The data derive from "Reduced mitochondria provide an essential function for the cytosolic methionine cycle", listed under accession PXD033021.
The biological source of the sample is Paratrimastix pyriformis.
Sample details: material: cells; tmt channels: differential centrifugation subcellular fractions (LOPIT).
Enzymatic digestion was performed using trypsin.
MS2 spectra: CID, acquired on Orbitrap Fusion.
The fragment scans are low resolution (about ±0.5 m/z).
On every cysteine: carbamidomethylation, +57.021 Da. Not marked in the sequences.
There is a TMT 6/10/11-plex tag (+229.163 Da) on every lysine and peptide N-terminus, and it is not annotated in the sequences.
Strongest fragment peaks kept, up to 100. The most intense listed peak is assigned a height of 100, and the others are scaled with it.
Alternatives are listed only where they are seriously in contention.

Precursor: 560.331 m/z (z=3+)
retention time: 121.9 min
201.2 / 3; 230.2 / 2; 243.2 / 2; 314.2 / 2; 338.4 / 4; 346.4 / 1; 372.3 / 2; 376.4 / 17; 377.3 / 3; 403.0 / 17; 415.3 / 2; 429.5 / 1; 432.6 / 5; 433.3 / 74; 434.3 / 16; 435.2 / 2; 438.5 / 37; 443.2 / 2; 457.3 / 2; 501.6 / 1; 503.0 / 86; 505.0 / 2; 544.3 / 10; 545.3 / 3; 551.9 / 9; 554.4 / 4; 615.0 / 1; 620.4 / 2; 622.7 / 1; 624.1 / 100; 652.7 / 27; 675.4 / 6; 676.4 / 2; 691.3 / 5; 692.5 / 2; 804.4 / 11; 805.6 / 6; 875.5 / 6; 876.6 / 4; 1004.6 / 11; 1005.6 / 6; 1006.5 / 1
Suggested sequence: GAVYALAELEGK (0.99)
Mods: only the fixed ones
Calculated monoisotopic mass: 1677.9707 Da
Explained intensity: 88%
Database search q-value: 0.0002
Protein match: DNA damage-binding protein 1 (PAPYR_6140, A0ABQ8UL21)
Precursor neutral mass: 1677.971 Da
Stretches of unproven order: G1-V3, Y4-A5, L6-E8, L9-E10
Fragment matches:
m/z 338.4: y4^2+
m/z 376.4: y1
m/z 377.3: y1 13C
m/z 403.0: b6^2+ or y5^2+
m/z 415.3: y2-H2O
m/z 433.3: y2
m/z 434.3: y2 13C
m/z 438.5: y6^2+ or b7^2+
m/z 457.3: b3
m/z 503.0: b8^2+
m/z 544.3: y3-H2O
m/z 554.4: parent-H2O^3+
m/z 624.1: b10^2+
m/z 652.7: b11^2+ or y10-H2O^2+
m/z 675.4: y4
m/z 676.4: y4 13C
m/z 691.3: b5
m/z 692.5: b5 13C
m/z 804.4: y5 or b6
m/z 1004.6: b8
m/z 1005.6: b8 13C